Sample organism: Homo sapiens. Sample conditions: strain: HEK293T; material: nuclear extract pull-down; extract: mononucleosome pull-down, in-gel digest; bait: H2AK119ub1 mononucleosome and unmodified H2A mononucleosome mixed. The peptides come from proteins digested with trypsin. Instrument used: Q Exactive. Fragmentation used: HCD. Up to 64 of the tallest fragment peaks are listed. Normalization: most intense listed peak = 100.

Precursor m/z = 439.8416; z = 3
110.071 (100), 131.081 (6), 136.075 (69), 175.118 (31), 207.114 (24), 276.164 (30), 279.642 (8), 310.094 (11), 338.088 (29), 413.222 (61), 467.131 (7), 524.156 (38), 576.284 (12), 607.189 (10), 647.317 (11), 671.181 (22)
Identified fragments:
  175.118 y1 +R
  276.164 y2 +T
  413.222 y3 +H
  207.114 y3++
  576.284 y4 +Y
  647.317 y5 +A
  338.088 b3 +C[Pyro-carbamidomethyl]GH
  467.131 b4 +E
  524.156 b5 +G
  671.181 b6 +M[Oxidation]
  279.642 y4-H2O++
  607.189 b6-CH4SO
  310.094 a3
  110.071 immonium H
  136.075 immonium Y
Likeliest peptide: C[Pyro-carbamidomethyl]GHEGM[Oxidation]AYHTR
Conf.: 70%
Precursor neutral mass: 1316.503 Da